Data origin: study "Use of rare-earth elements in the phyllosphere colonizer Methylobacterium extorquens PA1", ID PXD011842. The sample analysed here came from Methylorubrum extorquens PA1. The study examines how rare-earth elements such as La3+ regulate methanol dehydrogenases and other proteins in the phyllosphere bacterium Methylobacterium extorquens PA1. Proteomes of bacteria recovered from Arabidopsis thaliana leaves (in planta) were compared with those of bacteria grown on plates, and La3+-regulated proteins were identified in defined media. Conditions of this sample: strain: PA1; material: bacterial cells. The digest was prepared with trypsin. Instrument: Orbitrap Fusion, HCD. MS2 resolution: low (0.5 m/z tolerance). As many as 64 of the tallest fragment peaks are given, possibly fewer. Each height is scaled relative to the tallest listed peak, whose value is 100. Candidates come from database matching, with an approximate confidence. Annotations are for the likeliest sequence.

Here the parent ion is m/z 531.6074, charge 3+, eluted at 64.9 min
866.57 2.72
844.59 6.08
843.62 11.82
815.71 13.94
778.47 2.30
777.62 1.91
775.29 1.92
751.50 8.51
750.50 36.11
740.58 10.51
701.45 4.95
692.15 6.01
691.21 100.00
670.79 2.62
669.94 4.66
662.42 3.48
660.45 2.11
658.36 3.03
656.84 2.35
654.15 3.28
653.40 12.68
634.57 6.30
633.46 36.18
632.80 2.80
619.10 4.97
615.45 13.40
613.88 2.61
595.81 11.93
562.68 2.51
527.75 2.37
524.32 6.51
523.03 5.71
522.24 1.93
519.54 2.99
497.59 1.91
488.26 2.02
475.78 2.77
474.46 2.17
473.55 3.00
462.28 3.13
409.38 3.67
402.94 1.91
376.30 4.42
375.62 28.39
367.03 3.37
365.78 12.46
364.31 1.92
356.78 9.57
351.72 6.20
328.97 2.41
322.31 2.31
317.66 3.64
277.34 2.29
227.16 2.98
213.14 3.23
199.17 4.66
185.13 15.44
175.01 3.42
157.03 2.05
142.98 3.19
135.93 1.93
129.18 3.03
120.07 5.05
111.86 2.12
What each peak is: 409.38 is y3 | 653.40 is y5 | 750.50 is y6 | 375.62 is y6²⁺ | 662.42 is y11²⁺ | 740.58 is y12²⁺ | 633.46 is b5 | 365.78 is b6²⁺ | 843.62 is b7 | 615.45 is b5-H2O | 356.78 is b6-H2O²⁺ | 634.57 is b5+i | 751.50 is y6+i | 844.59 is b7+i
Assignment: LRFESPLPEDFSR (confident)
Theoretical neutral mass: 1591.7995 Da
Observed mass: 1591.800 Da